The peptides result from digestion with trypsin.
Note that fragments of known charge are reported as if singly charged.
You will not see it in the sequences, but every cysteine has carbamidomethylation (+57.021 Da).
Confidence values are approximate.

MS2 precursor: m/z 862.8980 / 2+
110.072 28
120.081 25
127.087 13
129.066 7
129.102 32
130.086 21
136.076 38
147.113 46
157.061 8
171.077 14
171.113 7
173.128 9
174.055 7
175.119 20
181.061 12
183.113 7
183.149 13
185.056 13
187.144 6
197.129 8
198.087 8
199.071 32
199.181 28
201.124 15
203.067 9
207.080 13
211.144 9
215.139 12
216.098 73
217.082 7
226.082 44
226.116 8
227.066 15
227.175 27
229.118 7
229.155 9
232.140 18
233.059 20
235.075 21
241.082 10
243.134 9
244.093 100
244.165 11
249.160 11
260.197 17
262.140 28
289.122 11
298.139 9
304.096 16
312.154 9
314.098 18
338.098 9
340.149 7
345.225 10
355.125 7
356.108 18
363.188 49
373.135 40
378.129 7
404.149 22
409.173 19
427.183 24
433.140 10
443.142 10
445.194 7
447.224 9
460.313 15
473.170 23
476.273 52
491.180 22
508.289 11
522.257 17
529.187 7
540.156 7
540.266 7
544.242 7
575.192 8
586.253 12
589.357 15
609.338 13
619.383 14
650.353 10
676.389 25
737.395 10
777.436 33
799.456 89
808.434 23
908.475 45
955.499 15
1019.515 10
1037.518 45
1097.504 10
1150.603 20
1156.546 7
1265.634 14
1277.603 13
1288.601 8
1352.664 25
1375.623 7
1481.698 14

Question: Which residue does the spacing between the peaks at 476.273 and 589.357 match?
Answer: The gap is 113.084, which matches leucine or isoleucine (L/I), residue mass 113.084.

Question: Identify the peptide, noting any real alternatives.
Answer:
* NEESDLEMTSILTDK	almost certain

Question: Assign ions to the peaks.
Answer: 129.102 (y1-H2O), 130.086 (y1-NH3), 147.113 (y1), 173.128 (int. SI-CO), 183.113 (int. SI-H2O), 185.056 (int. SD-H2O), 187.144 (int. LT-CO), 197.129 (int. LT-H2O), 199.071 (int. ES-H2O), 199.181 (int. IL-CO), 201.124 (int. SI), 203.067 (int. SD), 215.139 (int. LT), 216.098 (a2), 217.082 (int. ES), 226.082 (b2-H2O), 227.066 (b2-NH3), 227.175 (int. IL), 229.118 (int. DL), 243.134 (int. LE), 244.093 (b2), 262.140 (y2), 355.125 (b3-H2O), 356.108 (b3-NH3), 363.188 (y3), 373.135 (b3), 443.142 (b4-NH3), 445.194 (int. ESDL), 476.273 (y4), 575.192 (b5), 589.357 (y5), 676.389 (y6), 777.436 (y7), 908.475 (y8), 1019.515 (y9-H2O), 1037.518 (y9), 1150.603 (y10), 1265.634 (y11), 1352.664 (y12), 1481.698 (y13)

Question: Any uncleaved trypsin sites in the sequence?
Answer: No missed cleavages.

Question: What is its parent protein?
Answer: GRIP and coiled-coil domain-containing protein 2 isoform X1 (LOC118263096, A0A9R0CVN5, Spodoptera frugiperda), residues 1002 to 1016 (other genes whose proteins hold it: 1).

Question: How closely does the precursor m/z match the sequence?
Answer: The calculated m/z is 862.8984, so the error is -0.4 ppm.